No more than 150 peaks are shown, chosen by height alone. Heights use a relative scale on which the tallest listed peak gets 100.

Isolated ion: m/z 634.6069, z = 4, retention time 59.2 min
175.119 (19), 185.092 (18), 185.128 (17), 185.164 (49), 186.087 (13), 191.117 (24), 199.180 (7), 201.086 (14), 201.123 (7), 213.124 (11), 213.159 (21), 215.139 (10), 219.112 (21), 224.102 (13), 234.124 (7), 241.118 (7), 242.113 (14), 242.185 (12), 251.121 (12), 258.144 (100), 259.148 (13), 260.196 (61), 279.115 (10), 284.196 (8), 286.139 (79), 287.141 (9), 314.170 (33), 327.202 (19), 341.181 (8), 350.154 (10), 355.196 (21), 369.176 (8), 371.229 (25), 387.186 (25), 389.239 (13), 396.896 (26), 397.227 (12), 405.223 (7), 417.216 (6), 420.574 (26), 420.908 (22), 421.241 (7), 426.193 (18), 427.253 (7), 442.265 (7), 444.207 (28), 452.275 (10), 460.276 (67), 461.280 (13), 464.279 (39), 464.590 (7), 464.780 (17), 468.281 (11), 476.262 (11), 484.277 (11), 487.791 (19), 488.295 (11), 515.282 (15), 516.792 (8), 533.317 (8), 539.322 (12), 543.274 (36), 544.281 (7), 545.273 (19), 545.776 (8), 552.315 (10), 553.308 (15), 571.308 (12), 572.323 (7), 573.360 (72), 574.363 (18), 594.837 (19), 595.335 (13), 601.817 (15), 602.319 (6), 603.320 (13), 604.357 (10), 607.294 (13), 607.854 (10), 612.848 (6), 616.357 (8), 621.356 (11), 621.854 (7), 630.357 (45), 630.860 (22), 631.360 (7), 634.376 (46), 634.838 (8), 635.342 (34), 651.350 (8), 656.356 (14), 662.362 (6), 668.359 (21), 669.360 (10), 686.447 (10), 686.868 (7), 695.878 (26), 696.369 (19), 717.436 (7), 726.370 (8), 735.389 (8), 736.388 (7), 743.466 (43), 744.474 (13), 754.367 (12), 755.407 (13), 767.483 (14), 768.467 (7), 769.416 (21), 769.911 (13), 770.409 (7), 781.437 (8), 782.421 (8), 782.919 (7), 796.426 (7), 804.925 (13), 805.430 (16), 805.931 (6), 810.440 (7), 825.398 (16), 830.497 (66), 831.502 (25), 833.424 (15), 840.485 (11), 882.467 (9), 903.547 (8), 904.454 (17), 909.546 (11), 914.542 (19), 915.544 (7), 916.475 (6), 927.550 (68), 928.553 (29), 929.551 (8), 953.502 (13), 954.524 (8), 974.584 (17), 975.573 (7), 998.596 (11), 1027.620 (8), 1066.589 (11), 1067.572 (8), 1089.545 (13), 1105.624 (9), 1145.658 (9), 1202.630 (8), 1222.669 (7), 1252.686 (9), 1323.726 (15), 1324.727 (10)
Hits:
  [Carbamidomethyl]-VETGVIKPGIHAMFAPSGIIAEIK (0.70)
Assignments: y2+ = 260.196; y3+ = 389.239; y4+ = 460.276; y5+ = 573.360; y6+ = 686.447; y7+ = 743.466; y8+ = 830.497; y9+ = 927.550; y9++ = 464.279; y10+ = 998.596; y11+ = 1145.658; b2+ = 286.139; b3+ = 387.186; b4+ = 444.207; b5+ = 543.274; b6+ = 656.356; b11++ = 594.837; b11+++ = 396.896; b12++ = 630.357; b12+++ = 420.574; b13++ = 695.878; b14++ = 769.416; b15++ = 804.925; y2-H2O+ = 242.185; y3-H2O+ = 371.229; y4-H2O+ = 442.265; y9-H2O+ = 909.546; y21-NH3++ = 1066.589; b3-H2O+ = 369.176; b4-H2O+ = 426.193; b12-H2O++ = 621.356; b13-H2O++ = 686.868; b15-NH3++ = 796.426; b18-H2O++ = 916.475; a2+ = 258.144; a5+ = 515.282; int. PS = 185.092; int. IA = 185.128; int. VI-CO = 185.164; int. FA-CO = 191.117; int. AE = 201.086; int. VI = 213.159; int. FA = 219.112; int. PSG-H2O = 224.102; int. PSG = 242.113; int. MF-CO = 251.121; int. MF = 279.115; int. GII = 284.196; int. IAE = 314.170; int. AMF = 350.154; int. PSGI = 355.196; int. PGIH = 405.223; int. IIAE = 427.253; int. PSGII = 468.281; int. PGIHA = 476.262; a2+ 13C = 259.148; b2+ 13C = 287.141; b11+++ 13C = 397.227; b12+++ 13C = 420.908; b12+++ 13C2 = 421.241; y4+ 13C = 461.280; y9++ 13C = 464.780; b5+ 13C = 544.281; y5+ 13C = 574.363; b11++ 13C = 595.335; b12-H2O++ 13C = 621.854; b12++ 13C = 630.860; b12++ 13C2 = 631.360; y7+ 13C = 744.474; b14++ 13C = 769.911; b14++ 13C2 = 770.409; b15++ 13C = 805.430; b15++ 13C2 = 805.931; y8+ 13C = 831.502; y9+ 13C = 928.553; y9+ 13C2 = 929.551

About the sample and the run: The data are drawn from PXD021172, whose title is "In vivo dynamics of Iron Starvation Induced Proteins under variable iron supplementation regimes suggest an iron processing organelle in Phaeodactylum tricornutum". Source species: Phaeodactylum tricornutum. Recorded for this sample: material: cells. Digestion enzyme: trypsin. Acquisition was done on Q Exactive Plus.